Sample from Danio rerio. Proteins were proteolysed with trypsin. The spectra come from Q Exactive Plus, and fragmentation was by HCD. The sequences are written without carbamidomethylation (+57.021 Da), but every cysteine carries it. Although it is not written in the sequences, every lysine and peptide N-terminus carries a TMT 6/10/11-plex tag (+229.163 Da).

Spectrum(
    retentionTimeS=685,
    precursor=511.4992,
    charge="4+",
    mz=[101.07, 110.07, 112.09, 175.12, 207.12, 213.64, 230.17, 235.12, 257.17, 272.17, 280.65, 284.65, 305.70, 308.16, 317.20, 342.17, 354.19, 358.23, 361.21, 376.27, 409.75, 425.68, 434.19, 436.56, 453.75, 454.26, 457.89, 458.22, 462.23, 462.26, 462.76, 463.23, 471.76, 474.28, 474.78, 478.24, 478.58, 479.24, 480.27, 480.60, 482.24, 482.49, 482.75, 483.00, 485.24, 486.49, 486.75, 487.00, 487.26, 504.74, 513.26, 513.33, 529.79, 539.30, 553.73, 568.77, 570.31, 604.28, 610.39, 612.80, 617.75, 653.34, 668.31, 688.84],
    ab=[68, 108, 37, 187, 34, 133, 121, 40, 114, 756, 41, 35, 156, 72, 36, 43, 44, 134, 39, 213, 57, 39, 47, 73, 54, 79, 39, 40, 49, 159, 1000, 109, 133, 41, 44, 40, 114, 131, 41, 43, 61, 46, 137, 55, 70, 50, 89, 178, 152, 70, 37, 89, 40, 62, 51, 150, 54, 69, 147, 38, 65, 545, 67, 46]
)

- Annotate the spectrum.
  y1 +K 376.27 | y2 +H 513.33 | y2²⁺ 257.17 | y3 +P 610.39 | y3²⁺ 305.70 | b7²⁺ 553.73 | b9²⁺ +AG 617.75 | y4-NH3²⁺ 361.21 | b4-H3PO4²⁺ 354.19 | b7-H3PO4²⁺ 504.74 | b9-H3PO4²⁺ 568.77 | b10-H3PO4²⁺ 604.28 | b11-H3PO4²⁺ 668.31 | p-H3PO4⁴⁺ 487.00 | immonium Q 101.07 | immonium H 110.07 | immonium R-NH3 112.09 | intact tag 230.17 | p-H3PO4⁴⁺ 13C 487.26

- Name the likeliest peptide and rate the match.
  RHS[Phospho]DEGDAGAQPHK, high, 99%